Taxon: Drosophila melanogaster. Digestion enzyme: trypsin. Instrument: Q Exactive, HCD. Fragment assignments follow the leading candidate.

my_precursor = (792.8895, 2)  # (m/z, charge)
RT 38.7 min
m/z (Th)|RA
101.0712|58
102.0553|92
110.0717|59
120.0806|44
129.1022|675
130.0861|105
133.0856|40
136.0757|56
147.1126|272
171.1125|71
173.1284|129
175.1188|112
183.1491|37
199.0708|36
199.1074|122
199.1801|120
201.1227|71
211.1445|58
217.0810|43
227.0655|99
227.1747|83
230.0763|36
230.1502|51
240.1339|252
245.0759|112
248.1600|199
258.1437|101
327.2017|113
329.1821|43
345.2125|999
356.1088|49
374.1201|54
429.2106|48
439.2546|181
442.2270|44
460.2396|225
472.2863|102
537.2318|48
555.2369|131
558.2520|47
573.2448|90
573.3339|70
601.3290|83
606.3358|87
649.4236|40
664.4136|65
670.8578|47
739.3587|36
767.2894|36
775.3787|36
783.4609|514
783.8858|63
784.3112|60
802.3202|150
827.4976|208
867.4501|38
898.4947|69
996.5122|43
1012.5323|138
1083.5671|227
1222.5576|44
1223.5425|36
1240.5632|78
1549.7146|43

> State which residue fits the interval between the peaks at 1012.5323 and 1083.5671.
A residue mass of 71.0371, that of alanine (A), matches the observed gap of 71.0348.

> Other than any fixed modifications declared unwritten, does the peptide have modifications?
No modification to report.

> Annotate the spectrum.
147.1126 (y1) | 248.1600 (y2) | 345.2125 (y3) | 460.2396 (y4) | 783.4609 (y7) | 898.4947 (y8) | 1012.5323 (y9) | 1083.5671 (y10) | 606.3358 (y11²⁺) | 670.8578 (y12²⁺) | 245.0759 (b2) | 374.1201 (b3) | 573.2448 (b5) | 802.3202 (b7) | 1240.5632 (b11) | 129.1022 (y1-H2O) | 130.0861 (y1-NH3) | 230.1502 (y2-H2O) | 327.2017 (y3-H2O) | 442.2270 (y4-H2O) | 227.0655 (b2-H2O) | 356.1088 (b3-H2O) | 555.2369 (b5-H2O) | 784.3112 (b7-H2O) | 1222.5576 (b11-H2O) | 1223.5425 (b11-NH3) | 102.0553 (a1) | 217.0810 (a2) | 783.8858 (precursor-H2O²⁺) | 171.1125 (int PT-CO) | 183.1491 (int PL-CO) | 199.1074 (int PT) | 199.1801 (int LL-CO) | 211.1445 (int PL) | 227.1747 (int LL) | 230.0763 (int ND) | 240.1339 (int EK-H2O) | 258.1437 (int EK) | 329.1821 (int EKA) | 429.2106 (int KAND) | 439.2546 (int DPLL)

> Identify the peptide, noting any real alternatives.
  EDEKANDPLLDPTK | confident

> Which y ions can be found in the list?
y1, y2, y3, y4, y7, y8, y9, y10, y11 and y12.

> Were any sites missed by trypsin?
Missed sites: 1, after K4.